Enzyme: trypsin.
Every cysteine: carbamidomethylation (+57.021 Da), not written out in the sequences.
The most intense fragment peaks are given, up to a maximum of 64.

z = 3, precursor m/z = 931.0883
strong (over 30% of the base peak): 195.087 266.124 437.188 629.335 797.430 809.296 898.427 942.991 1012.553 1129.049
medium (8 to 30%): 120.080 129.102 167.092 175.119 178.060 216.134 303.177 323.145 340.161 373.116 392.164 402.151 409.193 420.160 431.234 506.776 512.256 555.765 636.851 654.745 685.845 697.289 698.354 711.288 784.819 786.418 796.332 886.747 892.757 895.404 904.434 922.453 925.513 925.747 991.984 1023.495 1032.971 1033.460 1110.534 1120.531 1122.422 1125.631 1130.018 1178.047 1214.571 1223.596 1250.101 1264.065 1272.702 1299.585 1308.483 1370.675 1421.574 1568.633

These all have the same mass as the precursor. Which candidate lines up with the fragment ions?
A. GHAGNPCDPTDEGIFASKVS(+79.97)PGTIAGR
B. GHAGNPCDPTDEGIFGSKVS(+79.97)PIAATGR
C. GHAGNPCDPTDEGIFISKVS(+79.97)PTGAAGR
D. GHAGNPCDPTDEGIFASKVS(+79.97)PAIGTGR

C.

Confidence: high, 99%
Peak identities: immonium F (120.08), a2 (167.09), y1 (175.12), b2 (195.09), internal-SK (216.13), b3 (266.12), y3 (303.18), b4 (323.15), internal-AGNP (340.16), internal-PCD (373.12), a5 (409.19), b5-NH3 (420.16), y5 (431.23), b5 (437.19), y11-H3PO4 2+ (506.78), y10 2+ (512.26), y11 2+ (555.77), y7 (629.34), y13-H3PO4 2+ (636.85), b13 2+ (654.75), y13 2+ (685.85), y8-H3PO4 (698.35), b14 2+ (711.29), b15 2+ (784.82), y16-H3PO4 2+ (786.42), y8 (796.33), y9-H3PO4 (797.43), b8 (809.30), y9 (895.40), p-H3PO4 3+ (898.43), y10-H3PO4 (925.51), y19-H3PO4 2+ (942.99), y19 2+ (991.98), y11-H3PO4 (1012.55), y10 (1023.50), b20-H3PO4 2+ (1032.97), b20-H3PO4 2+ M+1 (1033.46), y11 (1110.53), b11 (1122.42), y12-H3PO4 (1125.63), y22-H3PO4 2+ (1129.05), y22 2+ (1178.05), y24-H3PO4 2+ (1214.57), y12 (1223.60), y25-H3PO4 2+ (1250.10), y13-H3PO4 (1272.70), b13 (1308.48), y13 (1370.68), b14 (1421.57), b15 (1568.63)